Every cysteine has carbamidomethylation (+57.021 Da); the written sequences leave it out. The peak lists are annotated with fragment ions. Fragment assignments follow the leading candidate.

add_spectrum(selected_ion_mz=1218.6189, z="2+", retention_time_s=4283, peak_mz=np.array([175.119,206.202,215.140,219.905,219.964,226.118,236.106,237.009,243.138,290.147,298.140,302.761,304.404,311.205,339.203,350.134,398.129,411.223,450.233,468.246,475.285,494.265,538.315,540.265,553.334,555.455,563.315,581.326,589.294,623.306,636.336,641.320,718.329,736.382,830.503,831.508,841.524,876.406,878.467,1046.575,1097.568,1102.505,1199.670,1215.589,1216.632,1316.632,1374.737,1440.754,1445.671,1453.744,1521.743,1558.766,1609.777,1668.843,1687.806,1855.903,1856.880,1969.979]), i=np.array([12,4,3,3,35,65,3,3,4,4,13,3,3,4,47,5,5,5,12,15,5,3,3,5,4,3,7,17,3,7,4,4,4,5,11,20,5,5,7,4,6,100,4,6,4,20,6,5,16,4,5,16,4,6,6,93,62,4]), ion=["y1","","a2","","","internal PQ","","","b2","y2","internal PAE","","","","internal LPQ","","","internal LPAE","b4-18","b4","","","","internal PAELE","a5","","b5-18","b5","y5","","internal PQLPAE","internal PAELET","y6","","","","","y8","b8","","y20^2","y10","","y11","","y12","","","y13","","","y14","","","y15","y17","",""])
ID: ELPQLPAELETIPEASEAVEDR (confidence 90%)
Modified residues: none | Formula: C105H170N26O40 | Error: +6.8 ppm | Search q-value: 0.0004 | Neutral mass: 2435.223 Da

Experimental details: The sample was sourced from Drosophila melanogaster. Conditions of this sample: material: flight muscle. Enzyme used for proteolysis: trypsin. Instrument = Q Exactive HF; fragmentation = HCD.